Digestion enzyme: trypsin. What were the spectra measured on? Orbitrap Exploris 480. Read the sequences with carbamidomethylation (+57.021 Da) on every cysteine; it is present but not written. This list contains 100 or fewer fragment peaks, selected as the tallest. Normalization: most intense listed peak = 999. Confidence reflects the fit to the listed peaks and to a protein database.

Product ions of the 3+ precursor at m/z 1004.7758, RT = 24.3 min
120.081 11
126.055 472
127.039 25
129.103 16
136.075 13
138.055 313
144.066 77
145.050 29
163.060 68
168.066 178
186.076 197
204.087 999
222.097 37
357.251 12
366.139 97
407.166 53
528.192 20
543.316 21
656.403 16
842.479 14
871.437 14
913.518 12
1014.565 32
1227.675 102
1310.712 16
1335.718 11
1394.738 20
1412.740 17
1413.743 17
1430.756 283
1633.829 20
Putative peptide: N(+1784.63)VTAWLGEPLK
Probability: 90%
Other contenders: none
PTMs: an N-glycan of composition HexNAc4Hex6 on N1
Calculated monoisotopic mass: 3011.3004 Da
Cleavages seen: 6 of 10
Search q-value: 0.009
Observed mass: 3011.306 Da
Stretches of unproven order: N1-V2, G7-E8, P9-K11
Peak labels:
129.103	y1-H2O
138.055	ox HexNAc fragment
144.066	ox HexNAc fragment
168.066	ox HexNAc-2H2O
186.076	ox HexNAc-H2O
204.087	ox HexNAc
357.251	y3
366.139	ox HexHexNAc
528.192	ox Hex2HexNAc
543.316	y5
656.403	y6
842.479	y7
871.437	b8
913.518	y8
1014.565	y9
1227.675	Y0
1430.756	Y1
1633.829	Y2